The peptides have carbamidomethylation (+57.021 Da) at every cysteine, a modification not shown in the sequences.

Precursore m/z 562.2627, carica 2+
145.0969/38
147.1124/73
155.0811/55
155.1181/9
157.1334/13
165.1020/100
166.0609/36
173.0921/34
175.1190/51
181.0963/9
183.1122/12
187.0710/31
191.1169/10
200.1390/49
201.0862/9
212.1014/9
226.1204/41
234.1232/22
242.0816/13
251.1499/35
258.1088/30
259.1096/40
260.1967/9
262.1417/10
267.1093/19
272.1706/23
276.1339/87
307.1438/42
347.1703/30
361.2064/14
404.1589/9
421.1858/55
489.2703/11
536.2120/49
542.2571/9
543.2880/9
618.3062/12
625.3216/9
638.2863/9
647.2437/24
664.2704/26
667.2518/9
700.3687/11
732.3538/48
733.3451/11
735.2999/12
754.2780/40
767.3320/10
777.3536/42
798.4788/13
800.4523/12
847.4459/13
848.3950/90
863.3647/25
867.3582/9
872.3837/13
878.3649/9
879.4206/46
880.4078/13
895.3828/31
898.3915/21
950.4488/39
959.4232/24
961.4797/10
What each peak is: y1 +K at 147.1124 | y2 +C at 307.1438 | y3 +N at 421.1858 | y4 +D at 536.2120 | y5 +Q at 664.2704 | y6 +L at 777.3536 | y7 +A at 848.3950 | b2 +FQ at 276.1339 | b3 +A at 347.1703 | y3-NH3 at 404.1589 | y5-NH3 at 647.2437 | b2-NH3 at 259.1096
Potential peptides:
- FQALQDNCK [99%]
Modified residues: only the fixed ones
Formula: C47H74N14O16S
Calculated mass: 1122.5128 Da
Precursor mass error: -1.7 ppm
Explained intensity: 33%
Bond coverage: 7 of 8
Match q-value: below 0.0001
Source protein: Activating signal cointegrator 1 complex subunit 3 (ASCC3, Q8N3C0)
Organism: Homo sapiens

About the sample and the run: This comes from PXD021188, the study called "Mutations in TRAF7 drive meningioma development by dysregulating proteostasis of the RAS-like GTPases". This sample is of Homo sapiens origin. Recorded for this sample: material: primary meningeal cells; extract: tryptic digest, total proteome. Enzyme: trypsin. Spectra were acquired on Q Exactive HF.